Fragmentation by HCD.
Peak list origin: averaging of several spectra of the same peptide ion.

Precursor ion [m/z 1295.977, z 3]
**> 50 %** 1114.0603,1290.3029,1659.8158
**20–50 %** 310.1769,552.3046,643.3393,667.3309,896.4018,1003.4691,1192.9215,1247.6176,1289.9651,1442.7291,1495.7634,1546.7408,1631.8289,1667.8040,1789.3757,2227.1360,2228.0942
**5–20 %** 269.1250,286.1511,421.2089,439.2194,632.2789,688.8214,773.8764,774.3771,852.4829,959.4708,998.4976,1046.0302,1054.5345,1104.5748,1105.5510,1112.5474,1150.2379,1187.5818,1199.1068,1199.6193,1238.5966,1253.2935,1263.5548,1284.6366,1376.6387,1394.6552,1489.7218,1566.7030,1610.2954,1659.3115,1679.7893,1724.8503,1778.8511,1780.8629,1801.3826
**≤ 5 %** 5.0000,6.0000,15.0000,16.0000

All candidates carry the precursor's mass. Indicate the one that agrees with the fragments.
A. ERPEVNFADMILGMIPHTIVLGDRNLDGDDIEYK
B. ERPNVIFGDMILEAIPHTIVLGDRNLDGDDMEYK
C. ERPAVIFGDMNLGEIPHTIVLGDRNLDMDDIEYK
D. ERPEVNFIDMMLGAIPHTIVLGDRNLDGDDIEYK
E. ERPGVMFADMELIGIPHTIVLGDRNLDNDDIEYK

Selected: E, ERPGVMFADMELIGIPHTIVLGDRNLDNDDIEYK. Matched ions (b and y): 7 for A, 4 for B, 8 for C, 7 for D and 25 for E.

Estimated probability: 99%
Peak annotations:
269.1250  b2-NH3
286.1511  b2
310.1769  y2
421.2089  y3-H2O
439.2194  y3
552.3046  y4
632.2789  b11^2
667.3309  y5
688.8214  b12^2
773.8764  b14^2
774.3771  b14^2+i
896.4018  y7
1003.4691  b9
1046.0302  b19-NH3^2
1054.5345  b19^2
1105.5510  y19-NH3^2
1114.0603  y19^2
1199.1068  y21^2
1199.6193  y21^2+i
1263.5548  b11
1289.9651  parent-H2O^3
1290.3029  parent-NH3^3
1376.6387  b12
1394.6552  y11
1489.7218  b13
1495.7634  b27^2
1546.7408  b14
1566.7030  y13
1610.2954  b29^2
1631.8289  a15
1659.3115  b30-NH3^2
1659.8158  b15
1667.8040  b30^2
1679.7893  y14
1778.8511  y15